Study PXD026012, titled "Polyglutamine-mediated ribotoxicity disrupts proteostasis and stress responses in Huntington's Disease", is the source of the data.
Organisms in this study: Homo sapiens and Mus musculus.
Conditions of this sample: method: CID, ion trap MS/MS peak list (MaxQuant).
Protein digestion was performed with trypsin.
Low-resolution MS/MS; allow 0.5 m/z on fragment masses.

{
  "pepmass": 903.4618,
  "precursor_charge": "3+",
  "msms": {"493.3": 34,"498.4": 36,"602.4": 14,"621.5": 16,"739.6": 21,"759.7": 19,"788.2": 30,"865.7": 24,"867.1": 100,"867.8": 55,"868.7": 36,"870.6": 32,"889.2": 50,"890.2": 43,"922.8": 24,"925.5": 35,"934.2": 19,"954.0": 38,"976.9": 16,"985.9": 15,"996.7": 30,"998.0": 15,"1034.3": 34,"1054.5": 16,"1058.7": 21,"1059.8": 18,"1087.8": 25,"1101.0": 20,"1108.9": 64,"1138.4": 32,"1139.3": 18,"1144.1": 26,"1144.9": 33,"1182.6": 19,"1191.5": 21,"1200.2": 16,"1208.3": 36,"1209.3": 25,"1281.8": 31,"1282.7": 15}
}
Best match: HELLQPFNVLYEK(carb)EGEFVAQFK, possible; or (carb)-HELLQPFNVLYEKEGEFVAQFK, unlikely
These differ only in where the modification sits.
Precursor neutral mass: 2707.364 Da
Annotation for the leading candidate: 493.3 -> y4 or b4, 621.5 -> b5, 739.6 -> y6, 759.7 -> y12++, 865.7 -> y14++ or b7, 922.8 -> y15++, 925.5 -> y8, 985.9 -> b16++, 1054.5 -> y9, 1108.9 -> y18++ or b18++, 1144.1 -> b19++, 1191.5 -> b10, 1208.3 -> b20++, 1281.8 -> b21++